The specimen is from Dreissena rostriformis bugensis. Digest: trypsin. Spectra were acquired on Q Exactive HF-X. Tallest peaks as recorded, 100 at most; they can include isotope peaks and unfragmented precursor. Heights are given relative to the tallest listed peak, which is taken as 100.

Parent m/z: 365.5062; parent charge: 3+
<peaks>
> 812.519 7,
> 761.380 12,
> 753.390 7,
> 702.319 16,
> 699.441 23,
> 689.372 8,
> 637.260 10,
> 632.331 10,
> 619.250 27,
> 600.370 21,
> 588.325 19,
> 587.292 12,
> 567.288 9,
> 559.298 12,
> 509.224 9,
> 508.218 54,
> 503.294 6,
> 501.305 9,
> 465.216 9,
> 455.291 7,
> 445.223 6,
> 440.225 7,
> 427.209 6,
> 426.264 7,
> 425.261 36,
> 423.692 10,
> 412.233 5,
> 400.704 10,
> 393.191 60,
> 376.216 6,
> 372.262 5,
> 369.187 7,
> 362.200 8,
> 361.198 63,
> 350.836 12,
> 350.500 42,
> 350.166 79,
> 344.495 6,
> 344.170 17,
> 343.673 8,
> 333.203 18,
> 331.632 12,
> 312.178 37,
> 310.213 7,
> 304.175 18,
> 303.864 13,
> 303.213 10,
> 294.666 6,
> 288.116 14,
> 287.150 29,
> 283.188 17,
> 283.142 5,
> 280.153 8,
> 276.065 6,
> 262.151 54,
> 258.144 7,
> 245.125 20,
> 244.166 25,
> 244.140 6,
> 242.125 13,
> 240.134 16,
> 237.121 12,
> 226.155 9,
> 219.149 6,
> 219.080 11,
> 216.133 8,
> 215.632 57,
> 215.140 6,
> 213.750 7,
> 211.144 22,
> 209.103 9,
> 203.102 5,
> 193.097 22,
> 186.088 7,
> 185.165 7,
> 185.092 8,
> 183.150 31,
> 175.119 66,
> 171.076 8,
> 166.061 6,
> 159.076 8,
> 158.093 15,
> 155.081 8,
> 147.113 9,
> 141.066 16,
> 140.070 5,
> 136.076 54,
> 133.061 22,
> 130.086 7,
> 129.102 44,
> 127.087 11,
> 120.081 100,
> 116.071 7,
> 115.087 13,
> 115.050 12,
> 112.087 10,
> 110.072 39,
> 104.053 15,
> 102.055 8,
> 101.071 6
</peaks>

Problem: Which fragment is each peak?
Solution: y1 +R 175.119, y2 +S 262.151, y3 +M 393.191, y4 +D 508.218, y5 +E 637.260, b2 +FR 304.175, b3 +G 361.198, b5 +PE 587.292, b6 +D 702.319, y1-NH3 158.093, y2-H2O 244.140, y2-NH3 245.125, y5-H2O 619.250, y8-H2O 2+ 465.216, b2-NH3 287.150, b3-NH3 344.170, a3 333.203, a5 559.298, RGPE internal 440.225, imm E 102.055, imm M 104.053, imm R-NH3 112.087, imm F 120.081, b3 iso1 362.200, y4 iso1 509.224

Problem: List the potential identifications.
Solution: FRGPEDMSR
Probability correct: 99%
Alternative assignments: none found

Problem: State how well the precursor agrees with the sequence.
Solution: The error is -0.6 ppm relative to the theoretical m/z of 365.5064.

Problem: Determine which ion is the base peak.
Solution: m/z 120.081 = imm F; the immonium ion of phenylalanine.

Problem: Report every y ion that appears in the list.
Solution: y1, y2, y3, y4 and y5.

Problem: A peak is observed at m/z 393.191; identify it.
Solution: The identity of the m/z 393.191 peak is y3: the last 3 residues (MSR), charge 1+.